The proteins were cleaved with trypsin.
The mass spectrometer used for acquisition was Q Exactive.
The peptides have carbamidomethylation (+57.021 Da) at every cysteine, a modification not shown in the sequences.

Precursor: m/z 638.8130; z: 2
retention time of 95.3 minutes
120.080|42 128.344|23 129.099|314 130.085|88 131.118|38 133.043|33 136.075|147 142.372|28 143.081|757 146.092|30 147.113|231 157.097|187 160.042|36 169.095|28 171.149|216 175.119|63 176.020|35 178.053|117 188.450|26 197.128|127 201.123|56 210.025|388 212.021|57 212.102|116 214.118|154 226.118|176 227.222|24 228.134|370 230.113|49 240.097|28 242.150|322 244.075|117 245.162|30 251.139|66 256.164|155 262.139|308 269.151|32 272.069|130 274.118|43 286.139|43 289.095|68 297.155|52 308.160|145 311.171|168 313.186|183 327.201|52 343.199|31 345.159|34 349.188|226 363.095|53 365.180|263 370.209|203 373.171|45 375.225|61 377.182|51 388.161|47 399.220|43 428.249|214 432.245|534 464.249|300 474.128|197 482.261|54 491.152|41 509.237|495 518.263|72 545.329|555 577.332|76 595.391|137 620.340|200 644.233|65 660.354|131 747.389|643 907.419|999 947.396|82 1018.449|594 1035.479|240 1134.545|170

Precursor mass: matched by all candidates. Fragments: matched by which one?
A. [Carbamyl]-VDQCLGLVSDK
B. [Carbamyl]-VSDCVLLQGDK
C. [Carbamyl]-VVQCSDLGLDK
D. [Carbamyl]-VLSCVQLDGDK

(C)
b and y ions matched in the spectrum: 4 for A, 5 for B, 13 for C and 6 for D.

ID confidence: 90%
Peak annotations: y1-NH3 130.085, imm. C(cam) 133.043, b1 143.081, y1 147.113, internal VQ 228.134, b2 242.150, y2 262.139, internal DLG 286.139, internal QC 289.095, internal CSD 363.095, b3 370.209, internal SDLG 373.171, y3 375.225, y4 432.245, internal QCSD 491.152, y9-H2O++ 509.237, y5 545.329, y6 660.354, y7 747.389, y8 907.419, y9-NH3 1018.449, y9 1035.479, y10 1134.545